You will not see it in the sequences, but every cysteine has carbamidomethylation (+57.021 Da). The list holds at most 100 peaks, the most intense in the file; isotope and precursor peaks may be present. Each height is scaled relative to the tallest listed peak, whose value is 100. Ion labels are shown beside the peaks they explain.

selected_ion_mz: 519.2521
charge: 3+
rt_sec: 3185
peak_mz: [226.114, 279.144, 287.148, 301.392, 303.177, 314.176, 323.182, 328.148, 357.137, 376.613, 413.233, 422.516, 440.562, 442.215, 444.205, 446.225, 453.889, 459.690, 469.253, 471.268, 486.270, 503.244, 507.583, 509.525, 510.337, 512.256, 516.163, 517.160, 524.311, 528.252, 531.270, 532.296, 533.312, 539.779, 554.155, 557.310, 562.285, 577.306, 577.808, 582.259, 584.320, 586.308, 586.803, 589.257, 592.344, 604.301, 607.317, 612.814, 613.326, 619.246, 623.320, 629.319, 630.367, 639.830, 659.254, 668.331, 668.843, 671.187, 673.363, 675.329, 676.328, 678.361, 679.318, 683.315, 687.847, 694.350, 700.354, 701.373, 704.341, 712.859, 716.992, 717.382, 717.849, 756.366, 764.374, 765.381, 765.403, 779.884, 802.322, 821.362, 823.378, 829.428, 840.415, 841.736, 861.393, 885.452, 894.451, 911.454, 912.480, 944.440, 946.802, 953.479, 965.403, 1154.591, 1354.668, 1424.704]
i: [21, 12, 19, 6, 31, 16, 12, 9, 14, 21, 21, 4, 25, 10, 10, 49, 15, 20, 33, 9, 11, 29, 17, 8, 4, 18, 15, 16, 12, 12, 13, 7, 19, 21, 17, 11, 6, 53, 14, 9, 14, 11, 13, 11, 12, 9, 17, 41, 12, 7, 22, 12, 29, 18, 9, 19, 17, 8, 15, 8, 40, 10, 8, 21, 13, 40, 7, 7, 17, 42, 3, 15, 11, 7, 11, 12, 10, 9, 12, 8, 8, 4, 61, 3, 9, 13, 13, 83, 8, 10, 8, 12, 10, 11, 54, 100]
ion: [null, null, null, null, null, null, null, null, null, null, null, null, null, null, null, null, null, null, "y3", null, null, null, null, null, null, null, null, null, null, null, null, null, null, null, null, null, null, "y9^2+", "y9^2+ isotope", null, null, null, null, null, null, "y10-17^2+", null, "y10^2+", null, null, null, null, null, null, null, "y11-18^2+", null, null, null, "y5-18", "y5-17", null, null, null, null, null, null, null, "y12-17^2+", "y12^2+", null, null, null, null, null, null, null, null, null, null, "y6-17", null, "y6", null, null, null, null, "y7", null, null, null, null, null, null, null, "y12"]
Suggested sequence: MAEANKAFSHFRF
Confidence in the match: very high
Not ruled out: none
Mods: none
Explained intensity: 31%
Cleavages seen: 6 of 12
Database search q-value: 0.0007
From protein: Small ribosomal subunit protein uS7 (rpsG, A5FMY4)
Position in protein: 146-158
Observed mass: 1554.734 Da
Stretches of unproven order: A2-E3, N5-K6, F8-H10, F11-F13

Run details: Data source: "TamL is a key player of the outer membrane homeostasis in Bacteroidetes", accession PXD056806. Species of origin: Flavobacterium johnsoniae. The sample: medium: CYE medium. Enzymatic digestion was performed using trypsin. Acquisition instrument: timsTOF Pro.